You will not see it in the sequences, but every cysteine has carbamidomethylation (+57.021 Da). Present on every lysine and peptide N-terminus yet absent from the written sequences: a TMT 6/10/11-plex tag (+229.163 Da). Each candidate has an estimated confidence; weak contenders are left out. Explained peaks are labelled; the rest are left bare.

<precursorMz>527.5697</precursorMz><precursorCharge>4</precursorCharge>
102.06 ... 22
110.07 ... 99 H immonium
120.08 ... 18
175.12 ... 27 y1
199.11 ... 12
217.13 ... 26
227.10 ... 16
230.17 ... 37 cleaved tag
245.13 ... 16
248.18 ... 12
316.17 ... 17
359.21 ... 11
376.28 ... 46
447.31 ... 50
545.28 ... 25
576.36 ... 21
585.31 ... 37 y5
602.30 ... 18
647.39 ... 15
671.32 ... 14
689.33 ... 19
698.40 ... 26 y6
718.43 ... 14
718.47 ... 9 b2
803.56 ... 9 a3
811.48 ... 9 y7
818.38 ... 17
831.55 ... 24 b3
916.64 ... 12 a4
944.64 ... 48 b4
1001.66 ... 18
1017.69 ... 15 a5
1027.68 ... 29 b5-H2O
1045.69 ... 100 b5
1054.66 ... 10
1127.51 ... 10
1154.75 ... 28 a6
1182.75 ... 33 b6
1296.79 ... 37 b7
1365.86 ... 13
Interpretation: MKLLTHNLLSSHVR [0.99]
Modified residues: only the fixed ones
Chemical formula: C88[13C]8H165N25[15N]2O23S
Calculated mass: 2106.2501 Da
Cleavages seen: 9 of 13
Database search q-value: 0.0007
From protein: Multifunctional methyltransferase subunit TRM112-like protein (TRMT112, Q9UI30)
Residues whose order the peaks leave open: M1-K2, S10-V13

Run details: Organism: Homo sapiens. Sample details: strain: iPSC line with NKX2-1 GFP and SFTPC tdTomato reporters; material: iPSC-derived alveolar epithelial type 2 cells; genotype: doxycycline-inducible KRAS G12D in AAVS1; extract: whole proteome; tmt mix: doxycycline vs vehicle. Protease: trypsin. What were the spectra measured on? Q Exactive HF-X. The software merged each recognised isotope cluster into one peak at charge 1.